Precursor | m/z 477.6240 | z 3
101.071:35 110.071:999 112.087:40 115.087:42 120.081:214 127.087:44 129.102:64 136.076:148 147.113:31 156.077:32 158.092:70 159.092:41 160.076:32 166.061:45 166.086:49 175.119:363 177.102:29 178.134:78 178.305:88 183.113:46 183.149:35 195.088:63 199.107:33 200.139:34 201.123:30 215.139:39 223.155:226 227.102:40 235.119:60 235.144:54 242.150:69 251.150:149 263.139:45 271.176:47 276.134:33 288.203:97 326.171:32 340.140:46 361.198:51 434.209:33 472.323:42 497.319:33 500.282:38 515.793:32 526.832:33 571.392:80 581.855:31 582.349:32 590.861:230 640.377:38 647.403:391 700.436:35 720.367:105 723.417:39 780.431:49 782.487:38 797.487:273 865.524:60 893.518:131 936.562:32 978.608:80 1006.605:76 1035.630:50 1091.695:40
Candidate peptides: {"HLQVRPEVALIR": "near certain, 99%"}
Elemental formula: C64H111N21O16; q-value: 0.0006; Protein match: Uncharacterized protein (O3P69_007592, A0AAW0V0L1); Organism: Scylla paramamosain; Termini: one end was not made by the enzyme
Marked peaks: 101.071 Q immonium; 110.071 H immonium; 112.087 R-NH3 immonium; 158.092 y(1)-NH3; 175.119 y(1); 199.107 int. PE-CO; 223.155 a(2); 227.102 int. PE; 242.150 int. LQ; 251.150 b(2); 271.176 y(2)-NH3; 288.203 y(2); 326.171 int. PEV; 361.198 b(3)-H2O; 472.323 y(4); 497.319 int. LQVR; 515.793 b(9)++; 526.832 y(9)++; 571.392 y(5); 581.855 y(10)-H2O++; 582.349 y(10)-NH3++; 590.861 y(10)++; 647.403 y(11)++; 700.436 y(6); 797.487 y(7); 936.562 y(8)-NH3; 1035.630 y(9)-NH3

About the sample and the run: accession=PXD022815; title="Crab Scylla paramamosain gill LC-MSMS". Species of origin: Scylla paramamosain. Digestion was done with trypsin. Fragmentation by HCD; spectra measured on Orbitrap Fusion Lumos.